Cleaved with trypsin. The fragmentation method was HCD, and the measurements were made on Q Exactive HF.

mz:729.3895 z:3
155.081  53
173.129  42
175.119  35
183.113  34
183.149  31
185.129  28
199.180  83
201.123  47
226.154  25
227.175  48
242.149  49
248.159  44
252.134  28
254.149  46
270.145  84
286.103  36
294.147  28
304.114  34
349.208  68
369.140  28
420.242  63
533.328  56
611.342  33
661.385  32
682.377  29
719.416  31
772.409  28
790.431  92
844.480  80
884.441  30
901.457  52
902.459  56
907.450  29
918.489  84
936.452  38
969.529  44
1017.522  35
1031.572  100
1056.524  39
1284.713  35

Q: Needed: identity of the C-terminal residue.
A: Lysine (K).

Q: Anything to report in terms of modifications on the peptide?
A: Modifications to report: none.

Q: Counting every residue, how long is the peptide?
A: It has 21 residues.

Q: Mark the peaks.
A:
155.081  int. PG
173.129  int. LS-CO
183.113  int. LS-H2O
185.129  int. LA
199.180  a2
201.123  int. LS
227.175  b2
242.149  int. LQ
248.159  y2
254.149  int. PGV
286.103  int. SDT-H2O
304.114  int. SDT
349.208  y3
420.242  y4
533.328  y5
611.342  b6-H2O
661.385  y6
682.377  b7-H2O
790.431  y7
884.441  b9-H2O
901.457  y8-NH3
902.459  y8-NH3 isotope
918.489  y8
1031.572  y9
1056.524  b11
1284.713  y12

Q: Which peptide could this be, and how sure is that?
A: LLSDTVASDPGVLQEQLATTK - 99%

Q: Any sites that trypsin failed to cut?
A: None.

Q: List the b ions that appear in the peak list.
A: b2 and b11.

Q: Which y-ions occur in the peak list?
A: y2, y3, y4, y5, y6, y7, y8, y9 and y12.